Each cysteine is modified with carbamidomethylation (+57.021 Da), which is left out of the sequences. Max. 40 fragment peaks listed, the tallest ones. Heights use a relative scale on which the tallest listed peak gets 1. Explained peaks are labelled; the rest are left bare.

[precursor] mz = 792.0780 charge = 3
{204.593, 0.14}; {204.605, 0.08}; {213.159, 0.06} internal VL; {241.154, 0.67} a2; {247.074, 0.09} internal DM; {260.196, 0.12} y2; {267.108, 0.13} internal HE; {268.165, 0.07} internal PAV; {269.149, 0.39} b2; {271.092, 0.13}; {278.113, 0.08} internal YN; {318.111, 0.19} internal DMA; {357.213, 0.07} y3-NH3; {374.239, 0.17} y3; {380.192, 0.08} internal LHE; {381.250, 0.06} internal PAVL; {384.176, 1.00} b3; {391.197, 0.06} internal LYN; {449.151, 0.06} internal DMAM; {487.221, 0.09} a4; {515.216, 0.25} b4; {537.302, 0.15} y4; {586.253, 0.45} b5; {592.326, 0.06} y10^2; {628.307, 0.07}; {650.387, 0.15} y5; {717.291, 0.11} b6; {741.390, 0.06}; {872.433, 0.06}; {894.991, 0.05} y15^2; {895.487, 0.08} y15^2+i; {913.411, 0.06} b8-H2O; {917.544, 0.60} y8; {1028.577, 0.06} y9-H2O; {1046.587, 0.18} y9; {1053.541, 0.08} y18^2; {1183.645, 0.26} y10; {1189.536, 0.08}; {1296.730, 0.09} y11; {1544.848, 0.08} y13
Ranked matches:
1. (+26)-IEDMAMLTFLHEPAVLYNLK: good, 90%
Monoisotopic mass: 2373.2113 Da | Precursor error: +0.4 ppm | Backbone bonds with an ion: 14 of 19 | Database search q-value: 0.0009 | Precursor neutral mass: 2373.212 Da

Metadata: Origin (species): Mus musculus. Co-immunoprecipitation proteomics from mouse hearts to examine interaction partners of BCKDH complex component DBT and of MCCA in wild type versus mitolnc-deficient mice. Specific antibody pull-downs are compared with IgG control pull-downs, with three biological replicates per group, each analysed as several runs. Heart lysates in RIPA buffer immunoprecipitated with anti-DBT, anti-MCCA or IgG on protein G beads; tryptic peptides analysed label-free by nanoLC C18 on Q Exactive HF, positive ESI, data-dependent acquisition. Sample details: treatment: anti-MCCA antibody pull-down. Protease used: trypsin. Note that fragmentation was by HCD.